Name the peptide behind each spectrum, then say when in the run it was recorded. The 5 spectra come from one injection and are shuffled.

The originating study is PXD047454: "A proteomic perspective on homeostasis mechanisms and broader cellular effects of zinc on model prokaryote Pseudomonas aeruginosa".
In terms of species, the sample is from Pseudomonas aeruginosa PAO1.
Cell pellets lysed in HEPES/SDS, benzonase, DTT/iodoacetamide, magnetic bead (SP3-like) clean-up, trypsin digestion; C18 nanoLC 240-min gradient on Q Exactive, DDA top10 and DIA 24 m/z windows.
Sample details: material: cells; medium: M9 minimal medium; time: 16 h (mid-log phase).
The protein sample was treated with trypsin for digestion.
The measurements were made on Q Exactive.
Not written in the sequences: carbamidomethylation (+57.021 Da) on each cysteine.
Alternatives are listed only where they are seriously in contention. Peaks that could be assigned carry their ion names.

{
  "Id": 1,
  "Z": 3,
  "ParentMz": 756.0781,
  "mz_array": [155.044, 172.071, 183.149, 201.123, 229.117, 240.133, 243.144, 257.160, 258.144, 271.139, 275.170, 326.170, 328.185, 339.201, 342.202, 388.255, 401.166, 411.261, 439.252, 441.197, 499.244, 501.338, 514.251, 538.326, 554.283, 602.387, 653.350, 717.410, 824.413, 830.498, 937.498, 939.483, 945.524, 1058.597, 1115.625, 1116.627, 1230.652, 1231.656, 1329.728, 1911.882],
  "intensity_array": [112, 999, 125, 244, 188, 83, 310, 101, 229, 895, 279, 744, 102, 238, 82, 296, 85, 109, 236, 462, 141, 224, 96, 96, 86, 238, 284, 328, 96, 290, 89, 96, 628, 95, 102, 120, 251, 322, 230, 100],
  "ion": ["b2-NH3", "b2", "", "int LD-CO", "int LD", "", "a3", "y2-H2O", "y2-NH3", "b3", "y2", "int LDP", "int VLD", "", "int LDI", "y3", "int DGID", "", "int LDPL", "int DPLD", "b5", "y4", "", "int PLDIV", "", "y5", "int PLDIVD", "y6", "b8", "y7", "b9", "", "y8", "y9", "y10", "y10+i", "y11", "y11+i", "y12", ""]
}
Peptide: GNVLDPLDIVDGIDLDTLLQK
Confidence: 99%
Lower-ranked matches: none close
RT: 204.5 min

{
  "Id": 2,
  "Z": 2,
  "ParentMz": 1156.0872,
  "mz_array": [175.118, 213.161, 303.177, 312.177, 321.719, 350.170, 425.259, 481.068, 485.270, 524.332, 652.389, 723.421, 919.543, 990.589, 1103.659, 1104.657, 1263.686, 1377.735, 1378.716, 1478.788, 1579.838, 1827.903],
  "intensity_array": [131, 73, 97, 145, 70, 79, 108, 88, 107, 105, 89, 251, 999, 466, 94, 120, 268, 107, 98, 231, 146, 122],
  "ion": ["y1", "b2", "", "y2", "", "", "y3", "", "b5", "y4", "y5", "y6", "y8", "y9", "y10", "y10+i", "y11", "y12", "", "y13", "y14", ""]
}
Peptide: IVSNASCTTNCLAPVAQVLHR
Confidence: 99%
Lower-ranked matches: none close
RT: 123.3 min

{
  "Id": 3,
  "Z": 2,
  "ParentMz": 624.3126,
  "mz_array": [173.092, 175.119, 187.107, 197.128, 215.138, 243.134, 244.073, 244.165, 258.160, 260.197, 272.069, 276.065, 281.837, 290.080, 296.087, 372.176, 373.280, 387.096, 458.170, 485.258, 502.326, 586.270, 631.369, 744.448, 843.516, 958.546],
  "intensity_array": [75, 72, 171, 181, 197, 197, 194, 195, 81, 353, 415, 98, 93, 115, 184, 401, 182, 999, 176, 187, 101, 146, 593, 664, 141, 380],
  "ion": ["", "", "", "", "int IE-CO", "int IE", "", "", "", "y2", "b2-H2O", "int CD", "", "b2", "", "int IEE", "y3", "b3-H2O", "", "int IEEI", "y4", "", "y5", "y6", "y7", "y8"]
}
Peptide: ECDVIEEILK
Confidence: 99%
Lower-ranked matches: none close
RT: 161.3 min

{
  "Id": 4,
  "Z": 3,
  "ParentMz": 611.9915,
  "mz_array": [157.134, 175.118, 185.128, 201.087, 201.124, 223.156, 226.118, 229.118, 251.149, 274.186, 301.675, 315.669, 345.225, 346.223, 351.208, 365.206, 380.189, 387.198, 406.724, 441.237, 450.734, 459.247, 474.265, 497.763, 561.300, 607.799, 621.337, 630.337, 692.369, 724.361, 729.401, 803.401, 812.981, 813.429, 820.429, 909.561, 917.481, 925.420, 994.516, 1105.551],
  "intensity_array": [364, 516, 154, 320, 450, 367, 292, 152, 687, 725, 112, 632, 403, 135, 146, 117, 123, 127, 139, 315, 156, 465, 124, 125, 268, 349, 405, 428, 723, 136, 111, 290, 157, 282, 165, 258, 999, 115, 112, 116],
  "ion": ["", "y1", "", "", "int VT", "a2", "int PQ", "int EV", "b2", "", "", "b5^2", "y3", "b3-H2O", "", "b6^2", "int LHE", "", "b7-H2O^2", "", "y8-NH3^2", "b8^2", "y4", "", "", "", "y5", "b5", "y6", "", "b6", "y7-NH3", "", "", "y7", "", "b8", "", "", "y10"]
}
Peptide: HILHEVTSPQAFEGLR
Confidence: 99%
Lower-ranked matches: none close
RT: 131.2 min

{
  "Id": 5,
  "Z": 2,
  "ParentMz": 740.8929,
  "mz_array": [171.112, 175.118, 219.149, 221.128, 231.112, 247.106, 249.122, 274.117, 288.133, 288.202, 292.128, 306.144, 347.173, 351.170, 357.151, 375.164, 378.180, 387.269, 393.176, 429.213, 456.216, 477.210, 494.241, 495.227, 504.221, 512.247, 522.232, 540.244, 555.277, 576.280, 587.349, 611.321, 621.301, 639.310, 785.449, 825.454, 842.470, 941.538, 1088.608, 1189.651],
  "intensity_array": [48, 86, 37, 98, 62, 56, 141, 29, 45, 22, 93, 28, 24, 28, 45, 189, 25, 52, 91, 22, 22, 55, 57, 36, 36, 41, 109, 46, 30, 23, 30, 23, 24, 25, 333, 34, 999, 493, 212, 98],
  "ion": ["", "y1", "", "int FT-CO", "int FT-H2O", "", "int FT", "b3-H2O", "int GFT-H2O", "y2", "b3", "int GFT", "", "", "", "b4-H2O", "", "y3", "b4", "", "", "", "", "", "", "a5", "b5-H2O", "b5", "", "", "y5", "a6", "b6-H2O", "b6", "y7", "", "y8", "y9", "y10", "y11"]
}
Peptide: SGFTFVGPTAEVIR
Confidence: 99%
Lower-ranked matches: none close
RT: 144.1 min